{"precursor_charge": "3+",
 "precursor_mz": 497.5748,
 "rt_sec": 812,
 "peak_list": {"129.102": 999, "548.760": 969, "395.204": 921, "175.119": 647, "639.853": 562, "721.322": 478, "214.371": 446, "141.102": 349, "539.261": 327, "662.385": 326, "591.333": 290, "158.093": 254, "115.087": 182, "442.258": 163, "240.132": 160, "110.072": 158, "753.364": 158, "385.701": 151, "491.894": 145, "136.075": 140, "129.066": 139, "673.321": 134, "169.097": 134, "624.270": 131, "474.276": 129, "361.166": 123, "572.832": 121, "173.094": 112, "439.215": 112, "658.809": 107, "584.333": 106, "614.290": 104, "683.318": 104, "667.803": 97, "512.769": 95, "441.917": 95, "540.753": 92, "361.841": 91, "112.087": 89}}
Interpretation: GAERAERPGGDYGR
How sure: confident, 99%
Elemental formula: C60H95N23O22
Mass error: +0.2 ppm
Explained intensity: 52%
Backbone bonds with an ion: 7 of 13
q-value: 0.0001
From protein: RRM domain-containing protein (DPMN_076466, A0A9D4BQJ2)
Protein positions: 268-281
Species: Dreissena polymorpha
Stretches of unproven order: G1-A2, E3-R4, A5-E6, G9-D11, Y12-G13
Peak annotations: 112.087 [R-NH3 immonium], 129.066 [b2+], 136.075 [Y immonium], 158.093 [y1-NH3+], 175.119 [y1+], 361.166 [y7++], 385.701 [b7++], 395.204 [y3+], 439.215 [y8++], 491.894 [p-NH3+++], 539.261 [y10++], 548.760 [b11++], 614.290 [b6+], 624.270 [y6+], 658.809 [b13++], 673.321 [y12-NH3++], 721.322 [y7+], 753.364 [b7-NH3+]

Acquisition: The analysed material came from Dreissena polymorpha. The protein sample was treated with trypsin for digestion. Note that the instrument was Q Exactive.